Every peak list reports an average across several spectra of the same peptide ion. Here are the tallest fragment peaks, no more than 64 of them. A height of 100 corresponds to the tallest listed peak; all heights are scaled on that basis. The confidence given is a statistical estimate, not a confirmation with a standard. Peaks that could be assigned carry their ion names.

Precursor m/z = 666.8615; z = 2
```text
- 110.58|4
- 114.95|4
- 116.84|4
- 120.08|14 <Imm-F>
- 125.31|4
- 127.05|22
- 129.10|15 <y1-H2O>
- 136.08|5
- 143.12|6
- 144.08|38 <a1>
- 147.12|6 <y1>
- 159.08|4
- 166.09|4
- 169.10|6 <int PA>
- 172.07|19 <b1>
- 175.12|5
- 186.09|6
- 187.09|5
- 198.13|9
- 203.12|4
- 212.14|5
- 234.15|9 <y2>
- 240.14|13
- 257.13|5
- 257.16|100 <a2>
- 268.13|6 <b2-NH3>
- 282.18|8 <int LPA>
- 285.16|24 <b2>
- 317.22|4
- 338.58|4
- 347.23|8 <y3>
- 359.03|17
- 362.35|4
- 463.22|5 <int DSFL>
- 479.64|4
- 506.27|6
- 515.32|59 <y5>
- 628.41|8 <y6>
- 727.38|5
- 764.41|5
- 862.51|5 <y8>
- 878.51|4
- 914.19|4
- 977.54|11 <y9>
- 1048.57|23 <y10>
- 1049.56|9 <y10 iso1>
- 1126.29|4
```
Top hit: (cam)-NIADSFLPALSK 0.99
Modified residues: carbamidomethylation on the N-terminus
From protein: Gamma-glutamyl phosphate reductase (proA, P07004)
Position in protein: 264-275
Residues the ladder does not order: S5-F6, P8-A9

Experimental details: The origin of the sample is Escherichia coli. Fragment ions were generated by HCD.